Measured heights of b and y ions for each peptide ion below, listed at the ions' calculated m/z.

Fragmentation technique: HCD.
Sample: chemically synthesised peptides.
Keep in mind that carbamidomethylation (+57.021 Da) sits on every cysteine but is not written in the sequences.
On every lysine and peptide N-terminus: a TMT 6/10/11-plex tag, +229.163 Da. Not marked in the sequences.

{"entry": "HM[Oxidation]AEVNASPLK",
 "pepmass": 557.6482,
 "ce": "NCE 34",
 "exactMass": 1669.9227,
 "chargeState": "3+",
 "mass_to_charge": [257.636, 293.154, 293.710, 337.226, 357.676, 367.229, 376.276, 407.210, 464.231, 489.360, 499.750, 514.265, 543.266, 585.302, 586.413, 673.445, 714.344, 744.482, 813.413, 858.525, 927.456, 998.493, 1085.525],
 "rel_int": [70, 110, 410, 60, 470, 90, 410, 200, 519, 250, 310, 40, 20, 50, 999, 190, 130, 50, 70, 30, 30, 20, 20],
 "ion": ["b2^2", "b3^2", "y3^2", "y4^2", "b4^2", "b1", "y1", "b5^2", "b6^2", "y2", "b7^2", "b2", "b8^2", "b3", "y3", "y4", "b4", "y5", "b5", "y6", "b6", "b7", "b8"]}

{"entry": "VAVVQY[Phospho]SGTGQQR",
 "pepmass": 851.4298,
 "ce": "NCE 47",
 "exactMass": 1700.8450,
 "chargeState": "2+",
 "mass_to_charge": [175.119, 303.178, 329.239, 400.276, 488.258, 499.344, 589.305, 598.413, 646.327, 726.471, 733.359, 1203.515],
 "rel_int": [390, 100, 829, 999, 110, 589, 30, 200, 50, 120, 40, 10],
 "ion": ["y1", "y2", "b1", "b2", "y4", "b3", "y5", "b4", "y6", "b5", "y7", "y10"]}

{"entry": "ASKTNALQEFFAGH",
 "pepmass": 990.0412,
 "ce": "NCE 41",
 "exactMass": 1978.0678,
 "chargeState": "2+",
 "mass_to_charge": [156.077, 213.098, 284.135, 301.207, 388.239, 431.204, 572.858, 578.272, 636.887, 701.409, 745.497, 774.943, 846.545, 848.477, 960.588, 1031.625, 1144.709, 1272.768, 1401.810, 1548.879],
 "rel_int": [999, 599, 250, 110, 40, 90, 360, 30, 539, 500, 90, 100, 60, 20, 210, 160, 110, 70, 50, 20],
 "ion": ["y1", "y2", "y3", "b1", "b2", "y4", "b7^2", "y5", "b8^2", "b9^2", "b3", "b10^2", "b4", "b11^2", "b5", "b6", "b7", "b8", "b9", "b10"]}

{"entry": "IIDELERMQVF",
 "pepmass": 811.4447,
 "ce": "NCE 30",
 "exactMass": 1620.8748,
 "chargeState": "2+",
 "mass_to_charge": [166.086, 265.155, 343.254, 456.338, 549.821, 571.365, 615.342, 679.371, 680.355, 700.408, 728.905, 809.397, 813.492, 922.482, 942.535, 1051.524, 1166.551, 1279.635],
 "rel_int": [90, 70, 639, 240, 250, 919, 70, 889, 230, 250, 999, 80, 210, 210, 230, 659, 270, 549],
 "ion": ["y1", "y2", "b1", "b2", "b7^2", "b3", "b8^2", "b9^2", "y5", "b4", "b10^2", "y6", "b5", "y7", "b6", "y8", "y9", "y10"]}

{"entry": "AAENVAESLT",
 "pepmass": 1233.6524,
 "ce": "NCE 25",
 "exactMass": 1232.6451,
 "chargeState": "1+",
 "mass_to_charge": [301.207, 372.244, 501.287, 615.330, 714.398, 785.435, 914.478, 933.452, 1001.510, 1114.594],
 "rel_int": [180, 200, 420, 460, 999, 679, 929, 10, 649, 709],
 "ion": ["b1", "b2", "b3", "b4", "b5", "b6", "b7", "y9", "b8", "b9"]}

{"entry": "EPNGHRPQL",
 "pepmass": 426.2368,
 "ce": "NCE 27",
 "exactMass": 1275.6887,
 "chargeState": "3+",
 "mass_to_charge": [132.102, 325.690, 354.201, 357.213, 359.213, 382.698, 411.222, 456.266, 459.749, 460.749, 509.275, 513.314, 570.308, 573.304, 627.330, 650.373, 707.395, 821.438],
 "rel_int": [270, 599, 360, 360, 999, 190, 210, 200, 410, 779, 160, 659, 300, 979, 440, 340, 360, 50],
 "ion": ["y1", "y5^2", "y6^2", "y3", "b1", "b5^2", "y7^2", "b2", "y8^2", "b6^2", "b7^2", "y4", "b3", "b8^2", "b4", "y5", "y6", "y7"]}

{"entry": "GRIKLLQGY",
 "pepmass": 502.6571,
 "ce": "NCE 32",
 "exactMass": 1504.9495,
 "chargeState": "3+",
 "mass_to_charge": [182.081, 222.150, 239.103, 367.161, 457.321, 513.863, 570.405, 634.434, 662.945],
 "rel_int": [999, 322, 741, 193, 129, 258, 645, 902, 516],
 "ion": ["y1", "b2^2", "y2", "y3", "b4^2", "b5^2", "b6^2", "b7^2", "b8^2"]}

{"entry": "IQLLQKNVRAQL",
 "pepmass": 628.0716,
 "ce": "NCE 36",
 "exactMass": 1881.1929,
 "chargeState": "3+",
 "mass_to_charge": [132.102, 331.198, 343.254, 471.313, 487.299, 529.338, 584.397, 586.367, 591.902, 593.367, 648.924, 649.909, 697.481, 698.458, 700.410, 706.451, 770.480, 825.540, 1057.668, 1185.727],
 "rel_int": [40, 60, 739, 559, 100, 90, 999, 120, 500, 240, 649, 380, 310, 519, 220, 340, 979, 110, 70, 140],
 "ion": ["y1", "y3", "b1", "b2", "y4", "y7^2", "b3", "y5", "b6^2", "y8^2", "b7^2", "y9^2", "b4", "b8^2", "y6", "y10^2", "y11^2", "b5", "y7", "y8"]}

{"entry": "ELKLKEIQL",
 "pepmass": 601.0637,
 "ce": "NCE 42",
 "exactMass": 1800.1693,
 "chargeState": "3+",
 "mass_to_charge": [132.102, 260.160, 359.213, 373.245, 415.281, 471.823, 472.297, 650.452, 665.447, 714.973, 721.989, 771.515, 829.555, 859.545, 942.639, 972.629],
 "rel_int": [111, 155, 999, 22, 399, 178, 311, 111, 155, 311, 200, 67, 111, 200, 44, 155],
 "ion": ["y1", "y2", "b1", "y3", "b3^2", "b4^2", "b2", "b5^2", "y7^2", "b6^2", "y8^2", "b7^2", "b3", "y5", "b4", "y6"]}

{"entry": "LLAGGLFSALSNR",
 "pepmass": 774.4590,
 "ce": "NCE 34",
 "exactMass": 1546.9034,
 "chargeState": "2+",
 "mass_to_charge": [175.119, 289.162, 343.254, 376.194, 456.338, 489.278, 527.375, 560.315, 584.397, 641.418, 647.347, 754.502, 794.416, 901.571, 907.500, 964.521, 988.603, 1021.543, 1059.640, 1092.580, 1172.724, 1205.664, 1259.756, 1373.799],
 "rel_int": [270, 30, 999, 80, 629, 40, 380, 50, 100, 140, 80, 280, 120, 100, 30, 80, 70, 320, 100, 410, 70, 440, 30, 60],
 "ion": ["y1", "y2", "b1", "y3", "b2", "y4", "b3", "y5", "b4", "b5", "y6", "b6", "y7", "b7", "y8", "y9", "b8", "y10", "b9", "y11", "b10", "y12", "b11", "b12"]}

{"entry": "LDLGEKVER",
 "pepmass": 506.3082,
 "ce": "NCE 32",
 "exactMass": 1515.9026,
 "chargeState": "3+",
 "mass_to_charge": [175.119, 304.162, 343.254, 380.748, 403.230, 445.269, 458.281, 473.780, 530.322, 557.847, 571.365, 587.835, 607.381, 628.387, 671.903, 757.429],
 "rel_int": [450, 20, 70, 150, 20, 20, 529, 30, 999, 330, 40, 140, 220, 60, 729, 80],
 "ion": ["y1", "y2", "b1", "y4^2", "y3", "y5^2", "b2", "y6^2", "y7^2", "b6^2", "b3", "y8^2", "b7^2", "b4", "b8^2", "b5"]}

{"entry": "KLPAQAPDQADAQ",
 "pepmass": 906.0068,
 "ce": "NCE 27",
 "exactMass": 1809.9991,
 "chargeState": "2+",
 "mass_to_charge": [147.076, 218.114, 333.140, 404.178, 532.236, 534.352, 582.879, 587.428, 640.392, 700.512, 704.422, 739.940, 744.316, 797.454, 815.353, 832.972, 868.602, 943.412, 996.661, 1067.698, 1111.501, 1224.585, 1279.777, 1407.836, 1478.873],
 "rel_int": [50, 30, 20, 20, 40, 140, 20, 110, 370, 210, 230, 330, 270, 999, 90, 739, 50, 20, 130, 270, 80, 20, 40, 20, 10],
 "ion": ["y1", "y2", "y3", "y4", "y5", "b6^2", "b7^2", "b1", "b8^2", "b2", "b9^2", "b10^2", "y7", "b11^2", "y8", "b12^2", "b4", "y9", "b5", "b6", "y11", "y12", "b8", "b9", "b10"]}